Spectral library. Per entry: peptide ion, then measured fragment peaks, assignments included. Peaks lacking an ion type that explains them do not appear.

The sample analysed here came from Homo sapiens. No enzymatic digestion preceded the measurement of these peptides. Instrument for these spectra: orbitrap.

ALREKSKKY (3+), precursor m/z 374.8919
1122.662,100.0 [precursor] 136.075,71.5 [immonium Y] 941.590,35.2 [b(8)] 84.081,34.1 [immonium K-NH3] 813.492,27.0 [b(7)] 1051.623,24.6 [y(8)] 157.133,15.7 [a(2)] 938.543,14.6 [y(7)] 86.097,11.7 [immonium L/I] 182.081,11.5 [y(1)]
525.302,10.0 [y(4)] 527.330,9.5 [internal LREK] 310.176,9.1 [y(2)] 598.366,8.3 [b(5)] 1034.595,7.2 [y(8)-NH3] 414.245,6.9 [internal REK] 341.228,3.9 [b(3)] 461.263,3.5 [y(7)-NH3(2+)] 438.268,2.7 [y(3)] 442.277,2.7 [a(4)]
102.055,2.4 [immonium E] 84.045,2.3 [immonium E-H2O] 470.272,2.3 [b(4)] 327.203,2.3 [y(5)(2+)] 462.788,2.2 [b(8)-NH3(2+)] 685.399,2.1 [b(6)] 344.229,2.1 [internal KSK]
Estimated confidence: secure, 99%

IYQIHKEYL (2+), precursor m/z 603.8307
136.075,100.0 [immonium Y] 86.097,70.9 [immonium L/I] 249.159,45.8 [a(2)] 912.487,38.4 [b(7)] 689.359,28.3 [y(5)] 110.071,25.8 [immonium H] 101.071,20.3 [immonium Q] 552.303,15.6 [y(4)] 292.130,15.6 [internal YQ] 84.081,15.4 [immonium K-NH3]
266.160,15.1 [internal HK] 802.441,13.4 [y(6)] 405.214,13.2 [b(3)] 277.154,11.3 [b(2)] 547.282,11.0 [y(8)(2+)] 84.044,10.5 [immonium E-H2O] 671.353,8.8 [y(5)-H2O] 558.266,8.2 [internal HKEY] 295.164,8.0 [y(2)] 132.101,7.8 [y(1)]
930.499,7.2 [y(7)] 1075.556,6.7 [b(8)] 251.149,5.9 [internal IH] 395.202,5.7 [internal HKE] 1093.547,5.1 [y(8)] 377.194,4.1 [internal HKE-H2O] 508.286,3.8 [internal IHKE] 894.494,2.9 [b(7)-H2O] 102.055,2.8 [immonium E]
Estimated confidence: secure, 99%